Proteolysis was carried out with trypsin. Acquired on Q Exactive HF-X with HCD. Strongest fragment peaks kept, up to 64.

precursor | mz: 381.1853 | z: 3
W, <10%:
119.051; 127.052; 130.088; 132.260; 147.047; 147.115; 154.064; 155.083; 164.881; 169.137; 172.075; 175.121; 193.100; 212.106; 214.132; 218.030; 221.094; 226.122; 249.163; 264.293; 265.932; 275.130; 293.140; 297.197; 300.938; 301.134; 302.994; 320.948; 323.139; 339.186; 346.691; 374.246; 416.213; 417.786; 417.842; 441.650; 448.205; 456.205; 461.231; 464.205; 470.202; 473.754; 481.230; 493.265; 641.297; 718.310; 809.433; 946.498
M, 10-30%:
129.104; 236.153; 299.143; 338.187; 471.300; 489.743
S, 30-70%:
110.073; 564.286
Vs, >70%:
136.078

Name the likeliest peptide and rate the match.
YGNDKPEYR
Estimated confidence: high, 98%

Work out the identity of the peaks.
mz,ion
175.121,y1
338.187,y2
564.286,y4
346.691,y5^2
461.231,y7^2
489.743,y8^2
221.094,b2
481.230,y8-NH3^2
193.100,a2
172.075,int(GN)
136.078,imm(Y)
Likely interfering peptide: IYYHHSNHPGGLK (4+), giving y1 147.115, y4 374.246, y5 471.300, y8 809.433, y9 946.498